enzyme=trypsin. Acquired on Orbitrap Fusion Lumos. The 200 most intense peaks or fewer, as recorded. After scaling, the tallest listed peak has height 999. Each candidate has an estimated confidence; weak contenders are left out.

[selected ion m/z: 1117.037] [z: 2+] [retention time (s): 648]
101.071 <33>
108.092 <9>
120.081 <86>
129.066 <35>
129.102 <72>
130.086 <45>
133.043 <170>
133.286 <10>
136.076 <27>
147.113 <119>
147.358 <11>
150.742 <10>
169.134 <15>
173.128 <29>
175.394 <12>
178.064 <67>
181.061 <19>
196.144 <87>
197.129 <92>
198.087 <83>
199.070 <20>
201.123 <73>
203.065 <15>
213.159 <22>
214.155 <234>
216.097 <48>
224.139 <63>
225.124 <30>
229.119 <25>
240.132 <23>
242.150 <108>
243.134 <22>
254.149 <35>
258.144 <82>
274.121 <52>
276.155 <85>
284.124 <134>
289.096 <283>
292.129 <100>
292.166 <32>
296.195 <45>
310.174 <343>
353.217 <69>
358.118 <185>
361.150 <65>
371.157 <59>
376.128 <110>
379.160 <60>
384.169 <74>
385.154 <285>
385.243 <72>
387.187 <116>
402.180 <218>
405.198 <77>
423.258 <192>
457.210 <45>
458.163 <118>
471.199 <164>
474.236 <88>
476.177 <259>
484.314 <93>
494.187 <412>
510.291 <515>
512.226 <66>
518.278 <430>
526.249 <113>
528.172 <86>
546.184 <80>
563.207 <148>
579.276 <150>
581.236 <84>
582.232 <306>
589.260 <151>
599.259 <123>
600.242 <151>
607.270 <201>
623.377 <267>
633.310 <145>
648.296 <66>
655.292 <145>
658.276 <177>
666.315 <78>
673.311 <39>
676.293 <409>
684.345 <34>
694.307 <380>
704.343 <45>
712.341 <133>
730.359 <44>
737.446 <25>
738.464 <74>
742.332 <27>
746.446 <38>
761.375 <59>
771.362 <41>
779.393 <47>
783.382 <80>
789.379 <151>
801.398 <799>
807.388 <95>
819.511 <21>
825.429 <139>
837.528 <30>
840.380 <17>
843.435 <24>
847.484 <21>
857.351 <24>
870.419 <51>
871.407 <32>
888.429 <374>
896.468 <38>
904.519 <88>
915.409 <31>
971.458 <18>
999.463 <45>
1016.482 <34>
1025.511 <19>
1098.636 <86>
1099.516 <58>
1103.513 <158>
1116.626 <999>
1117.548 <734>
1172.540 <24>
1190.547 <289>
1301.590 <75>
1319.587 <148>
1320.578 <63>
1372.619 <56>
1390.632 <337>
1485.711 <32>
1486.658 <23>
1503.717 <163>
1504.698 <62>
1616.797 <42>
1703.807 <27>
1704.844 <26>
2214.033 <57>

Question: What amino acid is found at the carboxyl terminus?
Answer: Lysine [K].

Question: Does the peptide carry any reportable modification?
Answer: Yes, it has carbamidomethylation on C3.

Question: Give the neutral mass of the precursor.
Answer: In daltons, 2232.059, from (m/z − 1.00728) × 2.

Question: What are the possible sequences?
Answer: QIC(+57.02)QSILAESSQSPADLEEK
ID confidence: very strong

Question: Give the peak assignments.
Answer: [(147.113, "y1"), (276.155, "y2"), (405.198, "y3"), (518.278, "y4"), (633.310, "y5"), (704.343, "y6"), (801.398, "y7"), (888.429, "y8"), (1016.482, "y9"), (1103.513, "y10"), (1190.547, "y11"), (1319.587, "y12"), (1390.632, "y13"), (1503.717, "y14"), (1616.797, "y15"), (242.150, "b2"), (402.180, "b3"), (730.359, "b6"), (843.435, "b7"), (129.102, "y1-H2O"), (130.086, "y1-NH3"), (258.144, "y2-H2O"), (387.187, "y3-H2O"), (783.382, "y7-H2O"), (870.419, "y8-H2O"), (871.407, "y8-NH3"), (999.463, "y9-NH3"), (1172.540, "y11-H2O"), (1301.590, "y12-H2O"), (1372.619, "y13-H2O"), (1485.711, "y14-H2O"), (224.139, "b2-H2O"), (225.124, "b2-NH3"), (384.169, "b3-H2O"), (385.154, "b3-NH3"), (512.226, "b4-H2O"), (599.259, "b5-H2O"), (600.242, "b5-NH3"), (712.341, "b6-H2O"), (825.429, "b7-H2O"), (896.468, "b8-H2O"), (1025.511, "b9-H2O"), (101.071, "a1"), (214.155, "a2"), (173.128, "int. SI-CO"), (198.087, "int. QS-H2O"), (201.123, "int. SI"), (216.097, "int. QS"), (229.119, "int. DL"), (243.134, "int. LE"), (274.121, "int. IC(+57.02)"), (284.124, "int. PAD"), (289.096, "int. C(+57.02)Q"), (358.118, "int. C(+57.02)QS-H2O"), (371.157, "int. SPAD"), (376.128, "int. C(+57.02)QS"), (385.243, "int. SILA"), (526.249, "int. PADLE"), (655.292, "int. PADLEE"), (133.043, "immonium C(cam)")]

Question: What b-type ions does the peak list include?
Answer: b2, b3, b6 and b7.